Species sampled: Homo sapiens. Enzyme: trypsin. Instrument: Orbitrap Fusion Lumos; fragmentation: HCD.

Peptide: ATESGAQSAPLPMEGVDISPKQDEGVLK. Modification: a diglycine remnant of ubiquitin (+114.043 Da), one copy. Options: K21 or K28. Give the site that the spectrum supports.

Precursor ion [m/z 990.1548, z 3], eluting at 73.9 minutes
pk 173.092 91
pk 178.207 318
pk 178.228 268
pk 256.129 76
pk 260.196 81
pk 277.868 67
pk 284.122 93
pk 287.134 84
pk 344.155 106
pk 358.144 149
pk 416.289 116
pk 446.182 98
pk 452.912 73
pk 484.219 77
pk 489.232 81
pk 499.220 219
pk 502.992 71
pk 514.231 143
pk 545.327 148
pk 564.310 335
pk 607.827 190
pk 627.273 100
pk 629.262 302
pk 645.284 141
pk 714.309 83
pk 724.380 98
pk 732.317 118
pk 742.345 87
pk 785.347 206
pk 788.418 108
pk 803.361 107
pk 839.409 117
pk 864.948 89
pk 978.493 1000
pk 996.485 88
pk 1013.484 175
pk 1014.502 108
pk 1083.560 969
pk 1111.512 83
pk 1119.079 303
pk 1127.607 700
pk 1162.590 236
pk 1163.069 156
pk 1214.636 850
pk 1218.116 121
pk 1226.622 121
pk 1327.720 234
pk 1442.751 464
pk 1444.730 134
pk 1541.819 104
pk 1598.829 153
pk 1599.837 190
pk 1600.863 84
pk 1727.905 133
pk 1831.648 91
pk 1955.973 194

Judged by y4 at 416.289, y5 at 545.327 and y7 at 788.418, the fit is to K21 and not to K28. The modification is placed on K21, which gives ATESGAQSAPLPMEGVDISPK(gg)QDEGVLK.

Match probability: 0.99
Peak identities:
m/z 173.092: b2
m/z 256.129: SAP internal
m/z 260.196: y2
m/z 284.122: b3-H2O
m/z 287.134: AQS internal
m/z 344.155: SGAQ internal
m/z 358.144: PME internal
m/z 416.289: y4
m/z 446.182: b5
m/z 499.220: b6-H2O
m/z 514.231: PMEGV internal
m/z 545.327: y5
m/z 564.310: y9^2+
m/z 607.827: y10^2+
m/z 627.273: b7-H2O
m/z 629.262: PMEGVD internal
m/z 645.284: b7
m/z 714.309: b8-H2O
m/z 732.317: b8
m/z 785.347: b9-H2O
m/z 788.418: y7
m/z 803.361: b9
m/z 978.493: y17^2+
m/z 1013.484: b11
m/z 1083.560: y19^2+
m/z 1119.079: y20^2+
m/z 1127.607: y9
m/z 1162.590: y21^2+
m/z 1214.636: y10
m/z 1218.116: y22-NH3^2+
m/z 1226.622: y22^2+
m/z 1327.720: y11
m/z 1442.751: y12
m/z 1541.819: y13
m/z 1598.829: y14
m/z 1599.837: y14 iso1
m/z 1955.973: y17